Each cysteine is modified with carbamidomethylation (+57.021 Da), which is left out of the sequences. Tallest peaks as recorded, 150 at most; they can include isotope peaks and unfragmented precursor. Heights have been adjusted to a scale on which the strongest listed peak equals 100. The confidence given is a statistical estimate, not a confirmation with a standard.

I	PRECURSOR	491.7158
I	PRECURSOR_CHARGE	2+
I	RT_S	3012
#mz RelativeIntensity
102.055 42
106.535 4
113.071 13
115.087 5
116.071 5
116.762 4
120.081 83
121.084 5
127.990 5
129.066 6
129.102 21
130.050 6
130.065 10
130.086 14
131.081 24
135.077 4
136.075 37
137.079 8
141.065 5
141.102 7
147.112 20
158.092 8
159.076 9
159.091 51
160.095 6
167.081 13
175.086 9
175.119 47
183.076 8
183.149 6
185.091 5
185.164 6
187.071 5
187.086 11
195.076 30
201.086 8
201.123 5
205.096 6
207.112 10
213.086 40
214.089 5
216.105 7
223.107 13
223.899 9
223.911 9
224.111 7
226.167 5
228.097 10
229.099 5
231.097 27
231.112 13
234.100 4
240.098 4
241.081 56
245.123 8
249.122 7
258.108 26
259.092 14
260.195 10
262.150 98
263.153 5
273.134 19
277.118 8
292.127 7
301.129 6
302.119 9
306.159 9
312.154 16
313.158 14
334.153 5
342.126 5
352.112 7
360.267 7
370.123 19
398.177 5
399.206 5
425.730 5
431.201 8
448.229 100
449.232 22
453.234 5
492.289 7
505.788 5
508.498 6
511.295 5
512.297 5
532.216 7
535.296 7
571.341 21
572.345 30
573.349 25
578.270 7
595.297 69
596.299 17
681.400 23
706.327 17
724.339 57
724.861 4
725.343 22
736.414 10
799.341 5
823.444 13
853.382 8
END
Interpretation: EEEFWSR
Chance of being right: 99%
Chemical formula: C44H59N11O15
Theoretical neutral mass: 981.4192 Da
Intensity explained: 51%
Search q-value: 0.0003
Stretches of unproven order: none
Annotated peaks: y1+ = 175.119; y2+ = 262.150; y3+ = 448.229; y4+ = 595.297; y5+ = 724.339; y6+ = 853.382; b2+ = 259.092; y1-NH3+ = 158.092; y2-NH3+ = 245.123; y3-NH3+ = 431.201; y4-NH3+ = 578.270; y5-H2O+ = 706.327; b2-H2O+ = 241.081; b3-H2O+ = 370.123; a1+ = 102.055; a2+ = 231.097; int. EF-CO = 249.122; int. EF = 277.118; int. FW-CO = 306.159; int. FW = 334.153; imm. F = 120.081; imm. W = 159.091; imm. F 13C = 121.084; imm. W 13C = 160.095; y2+ 13C = 263.153; y3+ 13C = 449.232; y4+ 13C = 596.299; y5+ 13C = 725.343

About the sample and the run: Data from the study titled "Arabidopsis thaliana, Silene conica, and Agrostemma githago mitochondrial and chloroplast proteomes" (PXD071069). The sample: organism: Arabidopsis thaliana; strain: Col-0; material: purified chloroplasts from rosette leaves; time: about 9 weeks after sowing; medium: potting mix, short day (10 h light); extract: PreOmics iST lysis, S-trap tryptic digest. Digest: trypsin. Run on Q Exactive HF, fragmented with HCD.